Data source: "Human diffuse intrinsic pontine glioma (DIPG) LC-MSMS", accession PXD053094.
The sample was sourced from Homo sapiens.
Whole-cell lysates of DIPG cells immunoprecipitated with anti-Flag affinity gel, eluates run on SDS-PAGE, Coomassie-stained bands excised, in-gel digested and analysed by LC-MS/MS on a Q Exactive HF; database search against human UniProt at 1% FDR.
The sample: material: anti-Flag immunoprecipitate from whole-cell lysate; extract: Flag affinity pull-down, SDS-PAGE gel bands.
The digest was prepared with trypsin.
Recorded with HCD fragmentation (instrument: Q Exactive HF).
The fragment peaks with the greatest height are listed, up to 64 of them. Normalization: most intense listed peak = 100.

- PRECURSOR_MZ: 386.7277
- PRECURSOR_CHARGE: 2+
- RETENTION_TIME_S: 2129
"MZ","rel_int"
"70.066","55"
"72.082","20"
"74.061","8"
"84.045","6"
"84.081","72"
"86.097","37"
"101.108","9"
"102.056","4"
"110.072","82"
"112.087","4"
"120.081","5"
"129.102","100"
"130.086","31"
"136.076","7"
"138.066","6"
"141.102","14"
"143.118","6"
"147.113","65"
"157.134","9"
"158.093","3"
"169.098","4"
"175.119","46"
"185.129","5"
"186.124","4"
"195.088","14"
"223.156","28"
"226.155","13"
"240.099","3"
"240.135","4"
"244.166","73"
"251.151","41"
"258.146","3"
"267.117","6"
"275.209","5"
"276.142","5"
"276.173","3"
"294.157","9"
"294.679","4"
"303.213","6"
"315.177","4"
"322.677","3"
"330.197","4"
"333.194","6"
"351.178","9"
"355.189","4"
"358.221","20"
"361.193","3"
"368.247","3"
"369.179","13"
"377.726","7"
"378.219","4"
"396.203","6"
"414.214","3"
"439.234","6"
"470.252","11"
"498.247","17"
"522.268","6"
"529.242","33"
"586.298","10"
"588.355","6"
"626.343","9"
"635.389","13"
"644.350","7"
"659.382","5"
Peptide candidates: {"HGVGFKK": "99%"}
Calculated monoisotopic mass: 771.4392 Da; Matched intensity: 47%; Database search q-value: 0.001; Source protein: Large ribosomal subunit protein eL31 (RPL31, P62899); Precursor neutral mass: 771.441 Da; Residues the ladder does not order: none
Peak annotations: 72.08 [V immonium] | 84.08 [K-17 immonium] | 101.11 [K immonium] | 110.07 [H immonium] | 120.08 [F immonium] | 129.10 [y1-18] | 130.09 [y1-17] | 147.11 [y1] | 195.09 [b2] | 275.21 [y2] | 294.16 [b3] | 333.19 [internal GFK] | 351.18 [b4] | 377.73 [p-18^2] | 470.25 [a5] | 498.25 [b5] | 626.34 [b6] | 635.39 [y6]